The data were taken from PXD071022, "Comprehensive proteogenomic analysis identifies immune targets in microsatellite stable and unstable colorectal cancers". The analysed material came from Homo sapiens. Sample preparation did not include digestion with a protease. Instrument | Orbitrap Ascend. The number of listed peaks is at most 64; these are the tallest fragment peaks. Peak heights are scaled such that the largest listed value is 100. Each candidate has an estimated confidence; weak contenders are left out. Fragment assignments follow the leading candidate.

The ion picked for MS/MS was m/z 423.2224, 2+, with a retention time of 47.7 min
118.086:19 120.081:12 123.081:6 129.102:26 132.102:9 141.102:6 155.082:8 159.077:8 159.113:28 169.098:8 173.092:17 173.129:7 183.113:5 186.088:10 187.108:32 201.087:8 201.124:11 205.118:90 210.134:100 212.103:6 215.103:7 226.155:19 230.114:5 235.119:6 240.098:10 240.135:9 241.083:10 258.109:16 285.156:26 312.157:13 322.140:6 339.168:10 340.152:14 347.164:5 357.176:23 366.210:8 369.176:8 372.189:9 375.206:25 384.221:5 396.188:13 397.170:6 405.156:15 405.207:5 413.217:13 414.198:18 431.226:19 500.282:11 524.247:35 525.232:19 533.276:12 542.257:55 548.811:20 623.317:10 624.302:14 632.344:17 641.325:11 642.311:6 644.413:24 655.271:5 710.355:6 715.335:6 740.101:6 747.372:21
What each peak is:
  118.086 y1
  186.088 internal-GQ
  187.108 y2-H2O
  205.118 y2
  230.114 a2
  240.098 b2-H2O
  241.083 b2-NH3
  258.109 b2
  285.156 internal-VGQ
  339.168 b3-H2O
  340.152 b3-NH3
  357.176 b3
  372.189 internal-GQVS
  384.221 internal-VGQV
  396.188 b4-H2O
  397.170 b4-NH3
  414.198 b4
  524.247 b5-H2O
  525.232 b5-NH3
  542.257 b5
  623.317 b6-H2O
  624.302 b6-NH3
  641.325 b6
Possible sequences:
#1 QEVGQVSV: 0.99
Mods: none
Precursor error: +1.4 ppm
Protein match: Integrin alpha-V (ITGAV, P06756)
Protein positions: 340-347
Taxon: Homo sapiens